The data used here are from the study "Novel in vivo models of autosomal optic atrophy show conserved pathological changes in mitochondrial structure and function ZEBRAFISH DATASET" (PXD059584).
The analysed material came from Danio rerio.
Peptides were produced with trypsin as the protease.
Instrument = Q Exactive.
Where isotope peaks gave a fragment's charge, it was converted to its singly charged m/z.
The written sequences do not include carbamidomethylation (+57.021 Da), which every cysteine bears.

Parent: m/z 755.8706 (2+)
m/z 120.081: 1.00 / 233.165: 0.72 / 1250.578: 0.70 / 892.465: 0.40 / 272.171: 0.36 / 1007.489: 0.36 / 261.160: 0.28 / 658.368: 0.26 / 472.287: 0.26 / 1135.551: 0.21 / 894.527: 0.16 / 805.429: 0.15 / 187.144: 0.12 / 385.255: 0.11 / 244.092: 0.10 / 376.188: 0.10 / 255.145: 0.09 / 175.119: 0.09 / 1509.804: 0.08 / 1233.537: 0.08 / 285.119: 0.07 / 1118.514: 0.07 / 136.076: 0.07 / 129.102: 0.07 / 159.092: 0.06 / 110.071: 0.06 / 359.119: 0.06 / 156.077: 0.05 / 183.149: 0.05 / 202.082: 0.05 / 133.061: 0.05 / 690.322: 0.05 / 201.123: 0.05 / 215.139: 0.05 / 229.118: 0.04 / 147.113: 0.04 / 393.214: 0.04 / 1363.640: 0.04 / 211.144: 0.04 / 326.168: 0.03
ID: FLDQDSFWSLPR [99%]
Modified residues: none; Precursor error: +0.9 ppm; Share of listed intensity explained: 83%; Backbone bonds with an ion: 10 of 11; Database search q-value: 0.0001; Source protein: Basement membrane-specific heparan sulfate proteoglycan core protein isoform X1 (hspg2, A0A8M9PWV8); Location: 592-603
Peak annotations: imm(F) = 120.081, imm(W) = 159.092, y1 = 175.119, internal LP-CO = 183.149, internal SL = 201.123, internal LP = 211.144, internal LD = 229.118, a2 = 233.165, internal DQ = 244.092, y2-NH3 = 255.145, b2 = 261.160, y2 = 272.171, internal DQD = 359.119, b3 = 376.188, y3 = 385.255, y4 = 472.287, y5 = 658.368, y6 = 805.429, y7 = 892.465, y8 = 1007.489, y9-NH3 = 1118.514, y9 = 1135.551, y10 = 1250.578